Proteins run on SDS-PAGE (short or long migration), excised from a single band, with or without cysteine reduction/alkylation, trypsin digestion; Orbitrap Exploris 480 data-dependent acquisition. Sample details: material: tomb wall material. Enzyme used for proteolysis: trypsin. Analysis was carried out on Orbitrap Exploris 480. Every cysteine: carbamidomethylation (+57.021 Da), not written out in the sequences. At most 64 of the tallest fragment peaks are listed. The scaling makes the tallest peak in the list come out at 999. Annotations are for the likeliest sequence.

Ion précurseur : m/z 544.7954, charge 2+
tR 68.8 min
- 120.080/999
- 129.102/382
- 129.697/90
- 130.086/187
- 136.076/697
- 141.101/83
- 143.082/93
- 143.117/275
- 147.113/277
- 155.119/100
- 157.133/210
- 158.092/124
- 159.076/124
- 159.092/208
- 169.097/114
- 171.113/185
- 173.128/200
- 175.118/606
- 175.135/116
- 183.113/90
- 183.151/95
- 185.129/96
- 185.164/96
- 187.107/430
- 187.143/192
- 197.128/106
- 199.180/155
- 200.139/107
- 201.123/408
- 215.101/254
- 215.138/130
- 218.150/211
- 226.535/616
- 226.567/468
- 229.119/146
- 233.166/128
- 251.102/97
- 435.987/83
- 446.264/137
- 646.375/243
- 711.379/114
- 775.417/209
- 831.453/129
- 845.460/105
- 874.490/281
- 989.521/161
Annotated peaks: 147.113 [y1], 218.150 [y2], 446.264 [y4], 646.375 [y6], 775.417 [y7], 874.490 [y8], 989.521 [y9], 215.101 [b2], 129.102 [y1-H2O], 130.086 [y1-NH3], 200.139 [y2-H2O], 201.123 [y2-NH3], 187.107 [a2]
Likeliest peptide: VDVESILDAK
Conf.: high
Formula: C47H81N11O18 | Mass error: +0.1 ppm | Intensity explained: 32% | Bond coverage: 7 of 9 | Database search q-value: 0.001 | Measured neutral mass: 1087.576 Da | Stretches of unproven order: S5-I6, L7-D8